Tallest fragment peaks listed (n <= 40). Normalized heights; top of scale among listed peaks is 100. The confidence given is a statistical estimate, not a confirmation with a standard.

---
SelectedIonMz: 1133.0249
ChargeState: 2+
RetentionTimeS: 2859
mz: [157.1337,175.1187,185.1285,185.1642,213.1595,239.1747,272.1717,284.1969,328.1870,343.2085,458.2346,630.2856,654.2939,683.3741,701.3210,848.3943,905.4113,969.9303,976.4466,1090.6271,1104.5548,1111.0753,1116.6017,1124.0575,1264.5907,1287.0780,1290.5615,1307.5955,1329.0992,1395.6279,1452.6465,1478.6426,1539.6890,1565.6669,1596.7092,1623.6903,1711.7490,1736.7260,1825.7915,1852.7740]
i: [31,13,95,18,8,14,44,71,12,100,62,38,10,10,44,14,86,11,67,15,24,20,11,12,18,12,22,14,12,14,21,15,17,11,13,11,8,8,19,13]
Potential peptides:
1. [Carbamyl]-ALVIDNGSGMC[Carbamidomethyl]KAGFAGDDAPR, probability 99%
Mods: carbamylation on the N-terminus and carbamidomethylation on C11; Elemental formula: C93H149N29O33S2; Calculated mass: 2264.0314 Da; Error: +1.7 ppm; Matched intensity: 61%; Backbone bonds with an ion: 17 of 21; Residues the ladder does not order: A1-V3, D5-N6, G17-D18
Peak labels: 175.1187 y1 | 185.1642 internal LV-CO | 213.1595 internal LV | 272.1717 y2 | 328.1870 internal VID | 343.2085 y3 | 458.2346 y4 | 630.2856 y6 | 701.3210 y7 | 848.3943 y8 | 905.4113 y9 | 969.9303 y19++ | 976.4466 y10 | 1104.5548 y11 | 1264.5907 y12 | 1395.6279 y13 | 1452.6465 y14 | 1539.6890 y15 | 1596.7092 y16 | 1825.7915 y18

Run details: The biological source of the sample is Homo sapiens. Experimental condition: clinical group: histologically normal; time: adult; material: monocytes; extract: basic reversed-phase peptide fractionation; method: basic reversed-phase fractionation, LTQ Orbitrap Elite; fraction: 08. Fragmented by HCD.